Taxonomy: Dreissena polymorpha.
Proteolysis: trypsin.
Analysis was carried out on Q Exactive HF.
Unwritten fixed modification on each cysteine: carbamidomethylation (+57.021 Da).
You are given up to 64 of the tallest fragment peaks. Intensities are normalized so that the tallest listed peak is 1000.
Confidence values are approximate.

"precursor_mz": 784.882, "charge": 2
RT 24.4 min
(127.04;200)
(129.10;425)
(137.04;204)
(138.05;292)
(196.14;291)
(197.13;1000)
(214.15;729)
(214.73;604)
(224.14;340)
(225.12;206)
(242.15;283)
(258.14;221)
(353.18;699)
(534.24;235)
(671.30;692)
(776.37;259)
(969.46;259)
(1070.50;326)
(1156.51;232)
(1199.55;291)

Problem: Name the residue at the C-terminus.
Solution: It is lysine (K).

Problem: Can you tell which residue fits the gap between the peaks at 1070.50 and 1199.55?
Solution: The observed gap, 129.05, agrees with the residue mass of glutamate (E), 129.04.

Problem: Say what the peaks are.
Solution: 129.10 = y1-H2O, 214.15 = a2, 224.14 = b2-H2O, 225.12 = b2-NH3, 242.15 = b2, 258.14 = y2-H2O, 353.18 = b3-NH3, 534.24 = y4, 671.30 = y5, 776.37 = parent-NH3++, 969.46 = y8, 1070.50 = y9, 1199.55 = y10

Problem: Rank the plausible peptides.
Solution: QLQETANLHEEEK
Certainty: firm, 99%

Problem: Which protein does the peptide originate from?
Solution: FERM domain-containing protein (DPMN_055454, A0A9D4CQT9), residues 395 to 407.

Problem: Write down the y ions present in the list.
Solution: y4, y5, y8, y9 and y10.

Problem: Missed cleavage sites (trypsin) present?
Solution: No.

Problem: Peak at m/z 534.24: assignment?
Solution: The signal at m/z 534.24 is annotated y4: the last 4 residues (EEEK), charge 1+.